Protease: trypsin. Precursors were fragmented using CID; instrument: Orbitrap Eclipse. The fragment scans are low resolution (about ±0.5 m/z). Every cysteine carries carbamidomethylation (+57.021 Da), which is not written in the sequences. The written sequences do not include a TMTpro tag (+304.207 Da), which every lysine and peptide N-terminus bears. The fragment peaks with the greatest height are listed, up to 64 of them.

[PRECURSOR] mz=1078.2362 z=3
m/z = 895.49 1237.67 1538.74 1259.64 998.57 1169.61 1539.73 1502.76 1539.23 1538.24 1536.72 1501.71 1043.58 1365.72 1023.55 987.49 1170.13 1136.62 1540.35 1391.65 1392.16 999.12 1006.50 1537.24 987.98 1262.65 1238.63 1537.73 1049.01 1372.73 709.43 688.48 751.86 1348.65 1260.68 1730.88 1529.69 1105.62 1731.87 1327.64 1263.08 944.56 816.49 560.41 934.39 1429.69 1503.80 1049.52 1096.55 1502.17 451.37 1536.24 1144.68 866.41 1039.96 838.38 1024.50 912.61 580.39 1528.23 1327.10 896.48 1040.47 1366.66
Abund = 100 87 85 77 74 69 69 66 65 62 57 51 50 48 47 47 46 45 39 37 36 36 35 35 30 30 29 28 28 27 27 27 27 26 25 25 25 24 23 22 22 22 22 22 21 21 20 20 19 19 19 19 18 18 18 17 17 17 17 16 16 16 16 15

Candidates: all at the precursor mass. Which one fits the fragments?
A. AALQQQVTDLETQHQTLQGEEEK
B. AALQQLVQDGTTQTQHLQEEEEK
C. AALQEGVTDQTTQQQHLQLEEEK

Option A. Series b and y, matched ions: 32 for A, 11 for B and 10 for C.

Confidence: 0.99
Annotation: 451.37 (y1 +K), 580.39 (y2 +E), 709.43 (y3 +E), 838.38 (y4 +E), 895.49 (y5 +G), 1023.55 (y6 +Q), 1136.62 (y7 +L), 1237.67 (y8 +T), 1365.72 (y9 +Q), 1502.76 (y10 +H), 866.41 (y12(2+) +TQ), 987.49 (y14(2+) +LE), 1429.69 (y22(2+)), 560.41 (b3 +AAL), 688.48 (b4 +Q), 816.49 (b5 +Q), 944.56 (b6 +Q), 1043.58 (b7 +V), 1144.68 (b8 +T), 1259.64 (b9 +D), 1372.73 (b10 +L), 1501.71 (b11 +E), 1730.88 (b13 +TQ), 934.39 (b14(2+) +H), 998.57 (b15(2+) +Q), 1049.01 (b16(2+) +T), 1105.62 (b17(2+) +L), 1169.61 (b18(2+) +Q), 1262.65 (b20(2+) +GE), 1327.64 (b21(2+) +E), 1391.65 (b22(2+) +E), 1006.50 (y6-17), 1348.65 (y9-17), 1039.96 (b16-18(2+)), 1096.55 (b17-18(2+)), 751.86 (y10(2+) or b11(2+)), 896.48 (y5+i), 1024.50 (y6+i), 1238.63 (y8+i), 1260.68 (b9+i), 1366.66 (y9+i), 1503.80 (y10+i)